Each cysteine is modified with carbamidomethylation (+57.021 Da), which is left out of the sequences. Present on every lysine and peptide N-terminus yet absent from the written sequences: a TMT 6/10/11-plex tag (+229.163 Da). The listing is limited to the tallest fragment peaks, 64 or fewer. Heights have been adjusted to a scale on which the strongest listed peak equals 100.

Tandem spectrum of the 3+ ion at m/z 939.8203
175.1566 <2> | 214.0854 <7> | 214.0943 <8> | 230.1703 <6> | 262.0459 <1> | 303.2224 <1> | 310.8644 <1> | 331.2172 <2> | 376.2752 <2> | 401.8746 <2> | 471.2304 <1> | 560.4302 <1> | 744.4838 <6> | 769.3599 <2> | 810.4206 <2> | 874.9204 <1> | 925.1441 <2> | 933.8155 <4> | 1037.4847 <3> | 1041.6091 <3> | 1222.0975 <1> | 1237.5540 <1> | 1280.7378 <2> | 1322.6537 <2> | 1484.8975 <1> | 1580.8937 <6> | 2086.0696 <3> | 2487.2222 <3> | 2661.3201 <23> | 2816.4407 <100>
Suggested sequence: TGSQEGTSMEGSRPAAPAEPGTLK
Certainty: strong
Modifications: only the fixed ones
Elemental formula: C112[13C]8H199N31[15N]2O42S
Calculated mass: 2816.4380 Da
Error: +0.4 ppm
Intensity explained: 23%
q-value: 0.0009
Protein match: Protein HID1 (HID1, Q8IV36)
Species: Homo sapiens
Measured neutral mass: 2816.439 Da
Residues whose order the peaks leave open: G2-E5, G6-E10, G11-R13, P14-A16, P17-E19, P20-L23
What each peak is:
175.1566 <2> = unknown | 214.0854 <7> = unknown | 214.0943 <8> = unknown | 230.1703 <6> = tag ion | 262.0459 <1> = unknown | 303.2224 <1> = a1 | 310.8644 <1> = unknown | 331.2172 <2> = b1 | 376.2752 <2> = y1 | 401.8746 <2> = unknown | 471.2304 <1> = unknown | 560.4302 <1> = unknown | 744.4838 <6> = y5 | 769.3599 <2> = b13++ | 810.4206 <2> = unknown | 874.9204 <1> = unknown | 925.1441 <2> = unknown | 933.8155 <4> = precursor-H2O+++ | 1037.4847 <3> = b19++ | 1041.6091 <3> = y8 | 1222.0975 <1> = unknown | 1237.5540 <1> = b10 | 1280.7378 <2> = y11 | 1322.6537 <2> = unknown | 1484.8975 <1> = unknown | 1580.8937 <6> = y14 | 2086.0696 <3> = y19 | 2487.2222 <3> = y23 | 2661.3201 <23> = unknown | 2816.4407 <100> = unknown

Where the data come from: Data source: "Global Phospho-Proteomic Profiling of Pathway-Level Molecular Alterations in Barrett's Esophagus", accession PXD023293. The specimen is from Homo sapiens. Experimental condition: material: esophageal biopsy; multiplexed: Barrett's esophagus, paired adjacent normal and non-Barrett's control biopsies. The proteins underwent trypsin digestion. The data come from Q Exactive HF-X. These are deconvoluted peaks, so an ion of higher charge, the precursor included, can appear at its 1+ m/z.